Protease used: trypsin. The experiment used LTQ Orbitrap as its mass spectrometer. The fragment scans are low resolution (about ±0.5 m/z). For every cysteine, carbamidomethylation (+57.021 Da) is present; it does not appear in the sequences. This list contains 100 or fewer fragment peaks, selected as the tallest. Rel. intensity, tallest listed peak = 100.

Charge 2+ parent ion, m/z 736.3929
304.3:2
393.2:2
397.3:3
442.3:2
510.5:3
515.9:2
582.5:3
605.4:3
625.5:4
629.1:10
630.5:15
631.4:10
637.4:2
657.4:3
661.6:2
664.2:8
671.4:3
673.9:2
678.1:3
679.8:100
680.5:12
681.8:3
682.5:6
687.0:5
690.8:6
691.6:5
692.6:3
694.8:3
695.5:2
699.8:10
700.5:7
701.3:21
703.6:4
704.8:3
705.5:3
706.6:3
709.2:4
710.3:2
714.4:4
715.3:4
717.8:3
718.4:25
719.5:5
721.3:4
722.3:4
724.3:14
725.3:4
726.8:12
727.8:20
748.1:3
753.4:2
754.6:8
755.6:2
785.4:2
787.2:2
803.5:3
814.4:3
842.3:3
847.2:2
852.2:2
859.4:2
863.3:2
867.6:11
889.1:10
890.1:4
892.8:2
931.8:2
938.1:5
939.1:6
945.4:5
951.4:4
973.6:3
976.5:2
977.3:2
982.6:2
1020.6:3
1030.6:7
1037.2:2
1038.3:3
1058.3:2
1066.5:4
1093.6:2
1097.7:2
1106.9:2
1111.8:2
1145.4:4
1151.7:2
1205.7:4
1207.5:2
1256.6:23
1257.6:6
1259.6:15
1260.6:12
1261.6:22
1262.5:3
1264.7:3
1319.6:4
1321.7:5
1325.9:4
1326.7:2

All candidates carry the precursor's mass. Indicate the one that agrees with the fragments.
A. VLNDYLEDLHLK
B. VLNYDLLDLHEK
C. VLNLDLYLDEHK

Candidate A.

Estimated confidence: confident
Fragment matches:
397.3 y3
442.3 b4
510.5 y4
605.4 b5
625.5 y5
630.5 y10++
718.4 b6
719.5 b6 13C
727.8 parent-H2O++
754.6 y6
755.6 y6 13C
867.6 y7
945.4 b8-NH3
1030.6 y8
1259.6 y10
1260.6 y10 13C
1325.9 b11
1326.7 b11 13C